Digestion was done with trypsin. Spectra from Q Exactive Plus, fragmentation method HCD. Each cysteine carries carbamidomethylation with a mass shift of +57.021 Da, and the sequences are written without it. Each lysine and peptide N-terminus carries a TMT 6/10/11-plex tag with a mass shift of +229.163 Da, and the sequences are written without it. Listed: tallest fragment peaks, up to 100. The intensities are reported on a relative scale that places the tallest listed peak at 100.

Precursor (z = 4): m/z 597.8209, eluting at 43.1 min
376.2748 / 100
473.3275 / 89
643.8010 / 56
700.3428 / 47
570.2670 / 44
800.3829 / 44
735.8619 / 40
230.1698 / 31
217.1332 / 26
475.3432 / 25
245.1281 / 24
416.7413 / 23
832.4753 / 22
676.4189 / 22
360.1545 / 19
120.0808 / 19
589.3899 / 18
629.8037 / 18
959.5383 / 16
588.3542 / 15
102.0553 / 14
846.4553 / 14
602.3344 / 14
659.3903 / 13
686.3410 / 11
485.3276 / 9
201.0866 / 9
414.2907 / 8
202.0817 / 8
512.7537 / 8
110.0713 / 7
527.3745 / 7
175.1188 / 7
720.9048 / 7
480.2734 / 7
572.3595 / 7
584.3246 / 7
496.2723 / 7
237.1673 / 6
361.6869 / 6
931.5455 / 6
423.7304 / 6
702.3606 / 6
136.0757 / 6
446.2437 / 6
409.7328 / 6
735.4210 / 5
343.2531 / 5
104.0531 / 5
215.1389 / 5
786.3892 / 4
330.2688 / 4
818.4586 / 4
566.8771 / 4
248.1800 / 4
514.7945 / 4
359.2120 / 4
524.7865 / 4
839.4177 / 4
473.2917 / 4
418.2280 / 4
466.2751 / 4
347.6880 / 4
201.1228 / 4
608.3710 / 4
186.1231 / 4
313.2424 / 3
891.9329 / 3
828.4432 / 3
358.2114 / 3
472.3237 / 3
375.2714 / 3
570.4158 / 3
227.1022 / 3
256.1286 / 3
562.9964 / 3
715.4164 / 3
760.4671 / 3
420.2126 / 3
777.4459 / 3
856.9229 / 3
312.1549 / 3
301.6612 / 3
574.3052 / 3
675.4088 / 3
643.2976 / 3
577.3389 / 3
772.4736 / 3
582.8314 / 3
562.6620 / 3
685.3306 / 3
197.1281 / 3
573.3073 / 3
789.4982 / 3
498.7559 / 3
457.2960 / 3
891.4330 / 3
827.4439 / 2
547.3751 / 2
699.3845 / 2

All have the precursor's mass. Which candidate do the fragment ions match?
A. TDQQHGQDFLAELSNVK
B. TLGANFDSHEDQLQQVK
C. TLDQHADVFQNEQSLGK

A
Matched b and y ions: 17 for A, 3 for B and 1 for C.

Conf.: confident
Fragment assignments: 376.2748: y(1), 475.3432: y(2), 589.3899: y(3), 676.4189: y(4), 789.4982: y(5), 446.2437: b(2), 574.3052: b(3), 702.3606: b(4), 839.4177: b(5), 420.2126: b(5)^2, 512.7537: b(7)^2, 570.2670: b(8)^2, 643.8010: b(9)^2, 700.3428: b(10)^2, 735.8619: b(11)^2, 800.3829: b(12)^2, 856.9229: b(13)^2, 572.3595: y(3)-NH3, 659.3903: y(4)-NH3, 772.4736: y(5)-NH3, 685.3306: b(4)-NH3, 891.4330: b(14)-H2O^2, 891.9329: b(14)-NH3^2, 201.0866: int. AE, 201.1228: int. LS, 202.0817: int. SN, 102.0553: immonium E, 110.0713: immonium H, 120.0808: immonium F, 230.1698: tag ion